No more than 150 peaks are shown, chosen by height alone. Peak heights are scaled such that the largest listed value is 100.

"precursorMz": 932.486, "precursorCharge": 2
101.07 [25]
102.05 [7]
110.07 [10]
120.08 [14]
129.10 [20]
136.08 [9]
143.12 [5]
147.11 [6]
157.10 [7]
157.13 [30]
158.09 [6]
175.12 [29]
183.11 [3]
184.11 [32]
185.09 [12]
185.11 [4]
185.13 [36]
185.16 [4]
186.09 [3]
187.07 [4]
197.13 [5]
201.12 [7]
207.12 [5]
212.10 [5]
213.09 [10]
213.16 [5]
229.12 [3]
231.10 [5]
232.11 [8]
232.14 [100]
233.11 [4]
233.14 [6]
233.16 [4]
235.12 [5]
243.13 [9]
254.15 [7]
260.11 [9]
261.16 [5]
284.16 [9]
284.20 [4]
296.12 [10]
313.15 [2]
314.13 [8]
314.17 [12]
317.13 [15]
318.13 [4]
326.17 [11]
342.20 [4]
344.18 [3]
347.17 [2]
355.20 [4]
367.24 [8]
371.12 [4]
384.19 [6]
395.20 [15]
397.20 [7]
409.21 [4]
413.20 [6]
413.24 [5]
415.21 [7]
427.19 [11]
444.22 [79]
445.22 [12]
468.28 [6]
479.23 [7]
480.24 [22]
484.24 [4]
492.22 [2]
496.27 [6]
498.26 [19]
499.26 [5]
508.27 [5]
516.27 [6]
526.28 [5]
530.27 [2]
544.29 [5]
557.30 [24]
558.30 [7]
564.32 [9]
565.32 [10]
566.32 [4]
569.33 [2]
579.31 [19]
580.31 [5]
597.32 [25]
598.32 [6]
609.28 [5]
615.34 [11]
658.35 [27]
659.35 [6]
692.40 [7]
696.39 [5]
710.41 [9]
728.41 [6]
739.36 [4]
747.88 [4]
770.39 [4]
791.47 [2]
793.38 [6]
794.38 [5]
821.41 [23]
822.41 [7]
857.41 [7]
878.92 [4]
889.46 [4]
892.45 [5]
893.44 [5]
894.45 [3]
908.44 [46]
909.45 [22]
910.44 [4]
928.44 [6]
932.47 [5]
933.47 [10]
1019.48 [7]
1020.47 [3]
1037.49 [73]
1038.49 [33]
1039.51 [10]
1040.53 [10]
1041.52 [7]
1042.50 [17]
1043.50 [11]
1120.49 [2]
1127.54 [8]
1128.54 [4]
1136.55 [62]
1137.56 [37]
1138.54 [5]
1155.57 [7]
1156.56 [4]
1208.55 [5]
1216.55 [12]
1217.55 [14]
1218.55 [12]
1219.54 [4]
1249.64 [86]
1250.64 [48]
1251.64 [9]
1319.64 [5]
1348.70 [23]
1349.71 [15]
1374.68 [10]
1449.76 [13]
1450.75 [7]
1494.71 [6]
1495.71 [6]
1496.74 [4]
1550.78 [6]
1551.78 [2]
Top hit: ALETTVLVESYTLPDGR
Estimated probability: 99%
PTMs: none | Formula: C82H134N20O29 | Calculated monoisotopic mass: 1862.9626 Da | Protein: Actin-related protein 2 (ACTR2, P61160) | Position in protein: 234-250 | Taxon: Homo sapiens | Neutral mass: 1862.957 Da | Order not fixed by the main ion series: A1-L2
Assigned peaks: imm(E) at 102.05, imm(Y) at 136.08, a2 at 157.13, y1-NH3 at 158.09, y1 at 175.12, internal TV-H2O at 183.11, internal PD-CO at 185.09, b2 at 185.13, internal VL-CO at 185.16, internal TV at 201.12, internal PD at 213.09, internal VL at 213.16, internal VE at 229.12, internal ET at 231.10, y2 at 232.14, y2 13C at 233.14, internal LE at 243.13, b3 at 314.17, internal LPD at 326.17, internal LVE at 342.20, internal LET at 344.18, y3 at 347.17, b4-H2O at 397.20, y4-NH3 at 427.19, y4 at 444.22, y4 13C at 445.22, b5-H2O at 498.26, b5-H2O 13C at 499.26, b5 at 516.27, y5 at 557.30, y5 13C at 558.30, b6-H2O at 597.32, b6 at 615.34, y6 at 658.35, y6 13C at 659.35, b7 at 728.41, y7 at 821.41, y7 13C at 822.41, y8 at 908.44, y8 13C at 909.45, y8 13C2 at 910.44, y9-H2O at 1019.48, y9 at 1037.49, y9 13C at 1038.49, y10 at 1136.55, y10 13C at 1137.56, y11 at 1249.64, y11 13C at 1250.64, y11 13C2 at 1251.64, y12 at 1348.70, y12 13C at 1349.71, y13 at 1449.76, y13 13C at 1450.75

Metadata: This one is from Homo sapiens. Tandem mass spectra were obtained by HCD.